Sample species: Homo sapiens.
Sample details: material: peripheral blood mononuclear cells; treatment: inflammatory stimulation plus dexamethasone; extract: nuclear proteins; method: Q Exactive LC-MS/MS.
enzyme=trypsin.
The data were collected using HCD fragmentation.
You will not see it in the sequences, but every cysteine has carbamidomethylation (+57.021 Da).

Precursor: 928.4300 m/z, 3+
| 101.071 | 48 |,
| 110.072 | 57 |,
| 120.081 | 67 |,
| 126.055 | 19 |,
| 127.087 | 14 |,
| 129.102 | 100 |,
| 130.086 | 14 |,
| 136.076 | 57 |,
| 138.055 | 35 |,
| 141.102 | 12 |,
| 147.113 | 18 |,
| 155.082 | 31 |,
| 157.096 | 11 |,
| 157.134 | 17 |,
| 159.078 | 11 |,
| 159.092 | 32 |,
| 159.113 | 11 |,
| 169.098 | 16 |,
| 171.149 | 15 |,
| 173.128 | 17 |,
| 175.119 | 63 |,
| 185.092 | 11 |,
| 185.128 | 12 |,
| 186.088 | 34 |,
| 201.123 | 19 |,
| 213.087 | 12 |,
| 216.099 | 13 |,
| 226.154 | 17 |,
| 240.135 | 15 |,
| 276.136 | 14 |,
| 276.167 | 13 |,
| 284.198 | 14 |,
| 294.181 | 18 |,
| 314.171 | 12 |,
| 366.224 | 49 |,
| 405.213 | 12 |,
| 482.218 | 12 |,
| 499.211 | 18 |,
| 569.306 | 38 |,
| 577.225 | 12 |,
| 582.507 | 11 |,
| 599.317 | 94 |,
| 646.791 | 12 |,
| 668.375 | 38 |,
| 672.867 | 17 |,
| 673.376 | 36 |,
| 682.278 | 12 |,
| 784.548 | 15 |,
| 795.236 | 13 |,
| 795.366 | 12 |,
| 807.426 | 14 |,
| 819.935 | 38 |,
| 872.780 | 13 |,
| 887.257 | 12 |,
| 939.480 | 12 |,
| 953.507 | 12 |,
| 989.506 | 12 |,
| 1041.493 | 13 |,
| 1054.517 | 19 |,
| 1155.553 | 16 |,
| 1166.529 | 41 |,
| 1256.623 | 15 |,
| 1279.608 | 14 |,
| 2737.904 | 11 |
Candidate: VSGPSSDCGSHGQASITTDDGVVFQFK
Reliability: 90%
Modified residues: only the fixed ones; Chemical formula: C117H179N33O44S; Calculated mass: 2782.2504 Da; Intensity explained: 35%; Protein match: E3 ubiquitin-protein ligase MYCBP2 (MYCBP2, O75592); Residues: 1337-1363; Precursor neutral mass: 2782.268 Da
Labelled peaks:
mz,ion
101.071,imm. Q
110.072,imm. H
120.081,imm. F
129.102,y1-H2O
130.086,y1-NH3
147.113,y1
159.113,a2
169.098,b2-H2O
276.167,y2-H2O
294.181,y2
405.213,y3-NH3
569.306,y4
668.375,y5
807.426,y7-NH3
939.480,y8
1054.517,y9
1155.553,y10
1256.623,y11